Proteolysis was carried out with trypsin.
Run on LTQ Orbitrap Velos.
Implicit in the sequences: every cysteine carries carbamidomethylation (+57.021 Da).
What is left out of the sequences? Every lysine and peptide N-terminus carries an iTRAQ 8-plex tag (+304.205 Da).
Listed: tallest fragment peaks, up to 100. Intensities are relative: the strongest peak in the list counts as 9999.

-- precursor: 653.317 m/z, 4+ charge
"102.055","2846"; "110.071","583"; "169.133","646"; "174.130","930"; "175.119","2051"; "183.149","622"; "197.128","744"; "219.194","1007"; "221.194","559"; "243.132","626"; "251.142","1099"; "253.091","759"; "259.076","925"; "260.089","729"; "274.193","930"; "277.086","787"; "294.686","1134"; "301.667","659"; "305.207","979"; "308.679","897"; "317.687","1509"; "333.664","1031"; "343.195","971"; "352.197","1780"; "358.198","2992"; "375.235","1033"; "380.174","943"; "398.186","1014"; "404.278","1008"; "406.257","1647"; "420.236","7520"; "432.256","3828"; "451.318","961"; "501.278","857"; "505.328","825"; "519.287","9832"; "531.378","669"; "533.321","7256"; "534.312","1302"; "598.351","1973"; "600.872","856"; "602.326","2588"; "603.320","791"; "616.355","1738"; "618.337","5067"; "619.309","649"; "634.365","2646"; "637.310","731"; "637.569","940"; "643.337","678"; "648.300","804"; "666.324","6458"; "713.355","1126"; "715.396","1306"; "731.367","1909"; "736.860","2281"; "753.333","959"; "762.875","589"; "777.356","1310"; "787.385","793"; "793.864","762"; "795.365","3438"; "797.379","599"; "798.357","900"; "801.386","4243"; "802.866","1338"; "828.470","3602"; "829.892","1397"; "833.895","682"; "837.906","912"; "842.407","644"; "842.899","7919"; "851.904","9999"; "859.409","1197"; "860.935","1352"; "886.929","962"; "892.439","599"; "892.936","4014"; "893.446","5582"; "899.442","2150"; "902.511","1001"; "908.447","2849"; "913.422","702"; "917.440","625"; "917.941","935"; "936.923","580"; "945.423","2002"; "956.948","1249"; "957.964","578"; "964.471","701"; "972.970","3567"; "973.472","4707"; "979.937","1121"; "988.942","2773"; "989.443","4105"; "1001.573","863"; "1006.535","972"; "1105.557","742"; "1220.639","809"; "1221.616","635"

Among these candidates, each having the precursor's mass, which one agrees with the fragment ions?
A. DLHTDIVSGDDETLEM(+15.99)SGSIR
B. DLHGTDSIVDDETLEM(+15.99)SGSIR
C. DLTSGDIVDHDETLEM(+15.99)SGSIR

Answer C: DLTSGDIVDHDETLEM(+15.99)SGSIR. The counts of b and y ions that match are 15 for A, 15 for B and 24 for C.

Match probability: 99%
Peak annotations: 102.055 is E immonium; 110.071 is H immonium; 175.119 is y1; 243.132 is internal LE; 251.142 is y5-18^2; 253.091 is internal DH; 259.076 is internal EM(+15.99)-18; 260.089 is internal SGD; 277.086 is internal EM(+15.99); 301.667 is y6-64^2; 333.664 is y6^2; 375.235 is y3; 398.186 is y7^2; 420.236 is b1; 432.256 is y4; 501.278 is y5-18; 505.328 is a2; 519.287 is y5; 533.321 is b2; 602.326 is y6-64; 616.355 is b3-18; 634.365 is b3; 666.324 is y6; 731.367 is y7-64; 736.860 is b11^2; 753.333 is y13^2; 777.356 is y7-18; 793.864 is y14-18^2; 795.365 is y7; 801.386 is b12^2; 802.866 is y14^2; 842.899 is b13-18^2; 851.904 is b13^2; 859.409 is y15^2; 893.446 is b6; 899.442 is b14-18^2; 908.447 is y8; 936.923 is y17-17^2; 945.423 is y17^2; 956.948 is y18-64^2; 972.970 is b15^2; 973.472 is b15^2 isotope; 979.937 is y18-18^2; 988.942 is y18^2; 989.443 is y18^2 isotope; 1006.535 is b7; 1220.639 is b9